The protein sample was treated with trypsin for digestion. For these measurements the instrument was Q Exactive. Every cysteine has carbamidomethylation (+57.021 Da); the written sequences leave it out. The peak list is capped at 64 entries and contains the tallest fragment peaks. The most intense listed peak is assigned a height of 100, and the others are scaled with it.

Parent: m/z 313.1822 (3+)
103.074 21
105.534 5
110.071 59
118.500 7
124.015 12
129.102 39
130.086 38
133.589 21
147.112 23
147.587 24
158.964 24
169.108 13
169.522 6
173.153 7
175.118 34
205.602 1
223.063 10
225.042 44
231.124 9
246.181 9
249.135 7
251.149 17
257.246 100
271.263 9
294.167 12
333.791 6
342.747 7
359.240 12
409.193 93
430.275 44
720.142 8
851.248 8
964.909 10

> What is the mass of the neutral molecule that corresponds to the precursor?
(m/z − 1.00728) × 3 = 936.525 Da.

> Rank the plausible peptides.
RHDVAAIR (0.99)

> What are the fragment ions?
409.193	b(3)
110.071	imm(H)
430.275	y(4)
175.118	y(1)
147.587	b(2)^2
359.240	y(3)
294.167	b(2)

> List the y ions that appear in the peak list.
y1, y3 and y4.

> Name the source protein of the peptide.
DUF58 domain-containing protein (HMPREF9195_01148, A0AA87TEW1, Treponema medium), residues 224 to 231.